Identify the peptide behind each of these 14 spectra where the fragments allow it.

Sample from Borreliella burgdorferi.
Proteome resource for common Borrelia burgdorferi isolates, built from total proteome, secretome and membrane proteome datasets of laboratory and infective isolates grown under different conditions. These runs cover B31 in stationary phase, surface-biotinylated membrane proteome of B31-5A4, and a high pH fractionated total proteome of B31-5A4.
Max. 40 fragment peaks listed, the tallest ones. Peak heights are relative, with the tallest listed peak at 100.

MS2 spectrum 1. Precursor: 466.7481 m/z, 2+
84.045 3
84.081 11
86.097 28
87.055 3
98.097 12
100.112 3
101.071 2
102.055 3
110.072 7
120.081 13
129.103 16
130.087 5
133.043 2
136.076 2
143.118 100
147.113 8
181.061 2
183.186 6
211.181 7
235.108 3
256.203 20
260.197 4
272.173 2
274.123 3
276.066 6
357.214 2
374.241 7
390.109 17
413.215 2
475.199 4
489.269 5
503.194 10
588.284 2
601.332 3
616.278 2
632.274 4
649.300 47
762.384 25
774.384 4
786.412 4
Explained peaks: -
Possible peptides: no peptide assigned
Measured neutral mass: 931.482 Da

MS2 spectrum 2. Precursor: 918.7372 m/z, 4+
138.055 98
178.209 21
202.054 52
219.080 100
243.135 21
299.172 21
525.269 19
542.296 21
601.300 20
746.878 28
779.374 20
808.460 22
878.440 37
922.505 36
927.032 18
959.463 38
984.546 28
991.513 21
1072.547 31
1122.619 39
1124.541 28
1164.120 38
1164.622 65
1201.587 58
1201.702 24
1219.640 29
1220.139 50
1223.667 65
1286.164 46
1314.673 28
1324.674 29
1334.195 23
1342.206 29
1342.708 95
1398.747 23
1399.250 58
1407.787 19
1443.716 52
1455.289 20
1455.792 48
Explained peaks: -
Possible peptides: not identified
Measured neutral mass: 3670.920 Da

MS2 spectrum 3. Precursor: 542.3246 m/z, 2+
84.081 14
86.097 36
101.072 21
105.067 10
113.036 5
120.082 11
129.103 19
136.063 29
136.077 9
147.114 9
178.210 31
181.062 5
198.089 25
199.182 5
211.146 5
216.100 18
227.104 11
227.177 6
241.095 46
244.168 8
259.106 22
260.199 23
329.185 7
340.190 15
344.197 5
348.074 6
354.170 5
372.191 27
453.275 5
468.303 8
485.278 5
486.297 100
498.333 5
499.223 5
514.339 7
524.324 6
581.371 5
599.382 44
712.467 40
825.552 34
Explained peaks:
486.297,y4
599.382,y5
712.467,y6
86.097,imm. L/I
825.552,y7
260.199,y2
129.103,y1-H2O
340.190,int. IPE
84.081,imm. K-NH3
227.104,int. PE
147.114,y1
227.177,int. LI
453.275,int. IIPE
199.182,int. LI-CO
354.170,b3-H2O
581.371,y5-H2O
211.146,int. IP
Possible peptides:
  [+42.0106]-SQ[+0.9840]LIIPELK, high
Explained intensity: 54% | Measured neutral mass: 1082.635 Da

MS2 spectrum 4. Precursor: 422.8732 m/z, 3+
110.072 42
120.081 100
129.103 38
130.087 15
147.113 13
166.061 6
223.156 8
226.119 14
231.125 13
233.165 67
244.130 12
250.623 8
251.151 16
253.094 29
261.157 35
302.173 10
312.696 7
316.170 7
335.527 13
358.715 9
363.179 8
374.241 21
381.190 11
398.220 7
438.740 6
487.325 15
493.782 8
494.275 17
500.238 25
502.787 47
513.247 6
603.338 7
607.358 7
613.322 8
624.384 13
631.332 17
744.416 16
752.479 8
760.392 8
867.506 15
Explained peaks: -
Possible peptides: no peptide assigned
Measured neutral mass: 1265.598 Da

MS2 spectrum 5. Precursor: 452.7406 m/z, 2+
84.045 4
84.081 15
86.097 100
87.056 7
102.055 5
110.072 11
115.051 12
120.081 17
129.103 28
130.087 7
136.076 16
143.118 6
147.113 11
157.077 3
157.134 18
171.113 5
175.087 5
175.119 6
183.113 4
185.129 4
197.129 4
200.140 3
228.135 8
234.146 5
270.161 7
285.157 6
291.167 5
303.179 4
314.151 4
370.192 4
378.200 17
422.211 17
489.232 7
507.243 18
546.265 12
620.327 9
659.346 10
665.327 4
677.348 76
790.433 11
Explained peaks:
86.097,imm. L/I
677.348,y7
129.103,y1-H2O
507.243,y5
378.200,y4
84.081,imm. K-NH3
147.113,y1
790.433,y8
620.327,y6
130.087,y1-NH3
489.232,y5-H2O
143.118,int. IG-CO
291.167,y3
171.113,int. IG
102.055,imm. E
234.146,y2
84.045,imm. E-H2O
Possible peptides:
  [+42.0106]-AIGIESGSK via the M+1 peak, high
Explained intensity: 64% | Measured neutral mass: 903.467 Da (M+1 peak)

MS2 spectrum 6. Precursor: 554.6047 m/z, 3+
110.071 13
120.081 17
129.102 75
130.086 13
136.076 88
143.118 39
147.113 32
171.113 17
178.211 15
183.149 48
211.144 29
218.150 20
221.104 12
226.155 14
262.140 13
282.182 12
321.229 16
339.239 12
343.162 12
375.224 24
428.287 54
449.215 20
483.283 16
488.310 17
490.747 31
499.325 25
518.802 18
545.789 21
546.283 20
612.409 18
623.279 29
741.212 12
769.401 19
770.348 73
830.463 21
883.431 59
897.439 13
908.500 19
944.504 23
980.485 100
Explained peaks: -
Possible peptides: no confident match
Measured neutral mass: 1660.792 Da

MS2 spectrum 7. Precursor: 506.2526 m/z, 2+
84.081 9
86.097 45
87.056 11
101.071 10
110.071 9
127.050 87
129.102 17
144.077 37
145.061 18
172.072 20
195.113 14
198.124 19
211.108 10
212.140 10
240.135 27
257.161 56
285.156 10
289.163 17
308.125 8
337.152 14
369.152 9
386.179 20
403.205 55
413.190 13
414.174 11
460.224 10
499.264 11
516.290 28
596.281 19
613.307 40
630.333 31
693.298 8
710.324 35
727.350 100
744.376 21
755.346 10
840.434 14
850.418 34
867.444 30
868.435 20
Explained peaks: -
Possible peptides: not identified
Measured neutral mass: 1010.491 Da

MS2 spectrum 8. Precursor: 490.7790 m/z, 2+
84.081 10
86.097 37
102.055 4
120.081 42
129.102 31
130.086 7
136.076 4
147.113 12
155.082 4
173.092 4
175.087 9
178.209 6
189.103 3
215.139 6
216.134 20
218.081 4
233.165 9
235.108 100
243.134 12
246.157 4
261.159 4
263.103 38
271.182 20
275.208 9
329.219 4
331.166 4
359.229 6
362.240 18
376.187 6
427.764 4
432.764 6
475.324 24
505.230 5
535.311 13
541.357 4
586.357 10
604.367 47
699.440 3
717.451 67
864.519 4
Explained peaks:
235.108,a2
717.451,y6
604.367,y5
120.081,imm. F
263.103,b2
86.097,imm. L/I
129.102,y1-H2O
475.324,y4
216.134,int. SK
362.240,y3
243.134,int. LE
147.113,y1
586.357,y5-H2O
84.081,imm. K-NH3
275.208,y2
233.165,int. FL-CO
130.086,y1-NH3
432.764,y7 2+
359.229,y6 2+
376.187,b3
215.139,int. LE-CO
505.230,b4
864.519,y7
102.055,imm. E
261.159,int. FL
329.219,int. ISK
699.440,y6-H2O
Possible peptides:
  N[+0.9840]FLEISKK via the M+1 peak, very high
Explained intensity: 87% | Measured neutral mass: 979.543 Da (M+1 peak)

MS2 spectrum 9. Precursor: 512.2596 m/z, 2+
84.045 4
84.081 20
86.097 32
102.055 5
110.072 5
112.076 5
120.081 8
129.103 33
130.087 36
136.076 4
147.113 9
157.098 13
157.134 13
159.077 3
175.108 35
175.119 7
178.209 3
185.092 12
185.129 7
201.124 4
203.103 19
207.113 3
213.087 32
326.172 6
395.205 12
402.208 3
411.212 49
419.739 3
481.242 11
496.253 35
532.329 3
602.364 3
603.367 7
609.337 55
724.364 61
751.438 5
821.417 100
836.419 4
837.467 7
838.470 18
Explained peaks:
724.364,y6
609.337,y5
86.097,imm. L/I
395.205,y3
175.119,y1
102.055,a1
136.076,imm. Y
159.077,a2
Possible peptides:
  [+42.0106]-SGIN[+0.9840]TLYGR, high
Explained intensity: 26% | Measured neutral mass: 1022.505 Da

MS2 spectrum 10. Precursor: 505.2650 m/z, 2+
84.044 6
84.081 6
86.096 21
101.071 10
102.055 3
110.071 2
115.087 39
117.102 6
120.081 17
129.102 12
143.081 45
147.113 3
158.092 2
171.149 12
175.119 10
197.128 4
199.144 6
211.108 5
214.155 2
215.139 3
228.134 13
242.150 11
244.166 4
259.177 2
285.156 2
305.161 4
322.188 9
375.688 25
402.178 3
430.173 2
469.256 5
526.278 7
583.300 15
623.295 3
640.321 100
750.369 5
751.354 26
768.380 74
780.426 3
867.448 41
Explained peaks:
640.321,y6
768.380,y7
867.448,y8
751.354,y7-NH3
120.081,imm. F
583.300,y5
228.134,int. VQ
101.071,imm. Q
175.119,y1
322.188,y2
526.278,y4
84.044,imm. Q-NH3
469.256,y3
305.161,y2-NH3
623.295,y6-NH3
285.156,int. VQG
158.092,y1-NH3
Possible peptides:
  [+42.0106]-VVQGGGFFR via the M+1 peak, high
Explained intensity: 60% | Measured neutral mass: 1008.515 Da (M+1 peak)

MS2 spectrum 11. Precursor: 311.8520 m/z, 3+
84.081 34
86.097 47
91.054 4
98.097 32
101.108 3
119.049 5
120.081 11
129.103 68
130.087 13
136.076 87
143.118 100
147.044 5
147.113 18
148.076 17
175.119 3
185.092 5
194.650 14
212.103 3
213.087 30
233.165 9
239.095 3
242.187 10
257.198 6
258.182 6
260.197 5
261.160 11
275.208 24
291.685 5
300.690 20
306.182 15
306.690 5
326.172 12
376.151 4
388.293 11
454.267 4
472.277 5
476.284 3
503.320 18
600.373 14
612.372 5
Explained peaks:
129.103,y1-H2O
86.097,imm. L/I
84.081,imm. K-NH3
275.208,y2
503.320,y4
147.113,y1
194.650,y3 2+
130.087,y1-NH3
388.293,y3
257.198,y2-H2O
258.182,y2-NH3
101.108,imm. K
Possible peptides:
  TKNSN[+0.9840]IKK, high
Explained intensity: 38% | Measured neutral mass: 932.534 Da

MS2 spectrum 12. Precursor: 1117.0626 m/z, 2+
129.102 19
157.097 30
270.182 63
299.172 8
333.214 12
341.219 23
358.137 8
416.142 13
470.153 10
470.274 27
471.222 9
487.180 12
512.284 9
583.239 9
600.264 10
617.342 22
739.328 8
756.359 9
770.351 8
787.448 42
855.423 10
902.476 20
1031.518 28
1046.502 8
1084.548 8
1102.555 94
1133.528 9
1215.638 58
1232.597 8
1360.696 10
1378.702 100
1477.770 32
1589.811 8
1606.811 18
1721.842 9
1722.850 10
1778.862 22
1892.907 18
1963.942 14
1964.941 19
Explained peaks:
1378.702,y12
1102.555,y10
1215.638,y11
787.448,y7
1477.770,y13
1031.518,y9
470.274,y4
1778.862,y16
617.342,y5
902.476,y8
1964.941,y18
129.102,y1-H2O
1606.811,y14
333.214,y3
1722.850,y15 isotope
1360.696,y12-H2O
1721.842,y15
1084.548,y10-H2O
Possible peptides:
  [+42.0106]-LIAN[+0.9840]GDEVYIAEDGLFHSVK, moderate
  [+42.0106]-LIANGDEVYIAEDGLFHSVK via the M+1 peak, very low
A deamidated peptide is hard to tell from a heavier isotope of the unmodified one.
Measured neutral mass: 2232.111 Da

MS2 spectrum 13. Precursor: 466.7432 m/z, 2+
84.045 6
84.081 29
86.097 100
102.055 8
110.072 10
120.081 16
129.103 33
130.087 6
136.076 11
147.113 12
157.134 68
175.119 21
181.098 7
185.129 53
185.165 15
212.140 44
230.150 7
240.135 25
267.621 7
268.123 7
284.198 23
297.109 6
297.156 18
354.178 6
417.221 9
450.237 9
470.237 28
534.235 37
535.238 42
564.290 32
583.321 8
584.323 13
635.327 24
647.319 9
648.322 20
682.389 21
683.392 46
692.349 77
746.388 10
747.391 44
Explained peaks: -
Possible peptides: unassigned
Measured neutral mass: 931.472 Da

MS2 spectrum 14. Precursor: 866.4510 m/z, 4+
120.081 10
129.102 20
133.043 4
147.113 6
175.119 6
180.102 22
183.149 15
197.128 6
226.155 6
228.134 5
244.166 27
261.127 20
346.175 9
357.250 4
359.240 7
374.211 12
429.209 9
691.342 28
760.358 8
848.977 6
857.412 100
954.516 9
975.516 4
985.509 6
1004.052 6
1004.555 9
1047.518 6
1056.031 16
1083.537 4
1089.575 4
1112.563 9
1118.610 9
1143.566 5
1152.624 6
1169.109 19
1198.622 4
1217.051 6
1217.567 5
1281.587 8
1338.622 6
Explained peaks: -
Possible peptides: no peptide assigned
Measured neutral mass: 3461.775 Da